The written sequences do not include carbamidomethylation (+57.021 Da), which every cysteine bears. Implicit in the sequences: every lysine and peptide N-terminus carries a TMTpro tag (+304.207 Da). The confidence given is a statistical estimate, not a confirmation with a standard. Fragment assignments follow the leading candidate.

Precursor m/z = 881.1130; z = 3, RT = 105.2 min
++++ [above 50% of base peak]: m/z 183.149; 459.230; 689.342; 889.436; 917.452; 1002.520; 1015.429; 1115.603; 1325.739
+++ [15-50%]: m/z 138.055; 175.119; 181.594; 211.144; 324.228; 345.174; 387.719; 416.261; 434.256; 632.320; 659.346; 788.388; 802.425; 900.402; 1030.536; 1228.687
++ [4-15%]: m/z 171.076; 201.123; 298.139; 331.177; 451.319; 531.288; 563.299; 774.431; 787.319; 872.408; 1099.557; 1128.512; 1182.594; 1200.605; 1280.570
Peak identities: y1 (175.12) | int(PI-CO) (183.15) | int(LS) (201.12) | int(PI) (211.14) | int(PIL) (324.23) | y3 (416.26) | b1 (434.26) | y4 (531.29) | b2 (563.30) | b3-H3PO4 (632.32) | y5 (659.35) | b4-H3PO4 (689.34) | b4 (787.32) | y6 (788.39) | b5-H3PO4 (802.43) | y7-NH3 (872.41) | y7 (889.44) | b5 (900.40) | b6-H3PO4 (917.45) | y8 (1002.52) | b6 (1015.43) | b7-H3PO4 (1030.54) | y9 (1115.60) | b7 (1128.51) | y10 (1228.69) | y11 (1325.74)
Potential peptides:
- EES[Phospho]GLDLSTPILITEQDQIR	confident, 99%
Chemical formula: C104[13C]7H187N26[15N]2O43P
Theoretical neutral mass: 2640.3220 Da
Precursor mass error: -1.8 ppm
Matched intensity: 80%
Bonds covered: 16 of 19
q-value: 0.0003
Protein: PGC-1 and ERR-induced regulator in muscle protein 1 (Perm1, Q149B8)
Protein positions: 245-264

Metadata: Species sampled: Mus musculus. Experimental condition: strain: Collaborative Cross strains (mixed in multiplex); material: heart; treatment: fasted 6 hours; extract: Fe-NTA phosphopeptide enrichment; multiplexed samples: male and female mice of 58 Collaborative Cross strains plus pooled reference. Digestion was done with trypsin. Peptides were fragmented with HCD.